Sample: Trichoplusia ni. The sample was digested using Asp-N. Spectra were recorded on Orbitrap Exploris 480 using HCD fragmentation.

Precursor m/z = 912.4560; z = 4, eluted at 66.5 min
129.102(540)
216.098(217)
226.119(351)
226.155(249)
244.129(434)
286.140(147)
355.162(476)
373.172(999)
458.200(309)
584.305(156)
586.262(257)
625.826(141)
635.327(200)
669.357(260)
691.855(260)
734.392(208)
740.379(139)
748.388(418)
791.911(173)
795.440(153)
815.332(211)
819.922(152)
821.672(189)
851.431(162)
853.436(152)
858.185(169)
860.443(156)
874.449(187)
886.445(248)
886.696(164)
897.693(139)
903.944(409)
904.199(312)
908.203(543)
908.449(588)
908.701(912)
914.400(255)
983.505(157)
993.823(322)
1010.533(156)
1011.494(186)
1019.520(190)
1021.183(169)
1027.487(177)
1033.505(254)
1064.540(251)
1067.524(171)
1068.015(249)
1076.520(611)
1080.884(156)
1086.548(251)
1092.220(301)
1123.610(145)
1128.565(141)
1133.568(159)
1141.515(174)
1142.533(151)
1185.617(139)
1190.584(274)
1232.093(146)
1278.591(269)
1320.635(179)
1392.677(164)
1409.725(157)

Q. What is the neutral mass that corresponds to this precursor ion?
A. 3645.795 Da, which is the difference m/z − 1.00728 multiplied by 4.

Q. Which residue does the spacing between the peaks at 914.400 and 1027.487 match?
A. The residue mass of leucine or isoleucine (L/I) is 113.084, which matches the gap of 113.087.

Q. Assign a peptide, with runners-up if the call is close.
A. DKEPKAPDKSATNISTEDSKLIHNLVNDQHTNS (prob. 99%)

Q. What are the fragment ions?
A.
458.200,y4
586.262,y5
815.332,y7
914.400,y8
1027.487,y9
1141.515,y10
1278.591,y11
860.443,y15(2+)
1076.520,y19(2+)
1092.220,y30(3+)
244.129,b2
373.172,b3
669.357,b6
584.305,b11(2+)
691.855,b13(2+)
748.388,b14(2+)
791.911,b15(2+)
1128.565,b21(2+)
1021.183,b28(3+)
851.431,y15-H2O(2+)
1067.524,y19-H2O(2+)
1068.015,y19-NH3(2+)
1232.093,y22-NH3(2+)
226.119,b2-H2O
355.162,b3-H2O
625.826,b12-H2O(2+)
908.203,p-NH3(4+)
216.098,internal-TN
226.155,internal-PK
908.449,p-NH3(4+) iso1
908.701,p-NH3(4+) iso2

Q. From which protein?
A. Uncharacterized protein LOC113496765 (LOC113496765, A0A7E5VU75), residues 8 to 40; number of other genes with the same peptide: 1.

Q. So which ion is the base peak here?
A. m/z 373.172: b3, the first 3 residues (DKE), charge 1+.

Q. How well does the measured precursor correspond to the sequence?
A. Calc. m/z 912.4540, error +2.1 ppm.

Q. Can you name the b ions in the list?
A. b2, b3, b6, b11, b13, b14, b15, b21 and b28.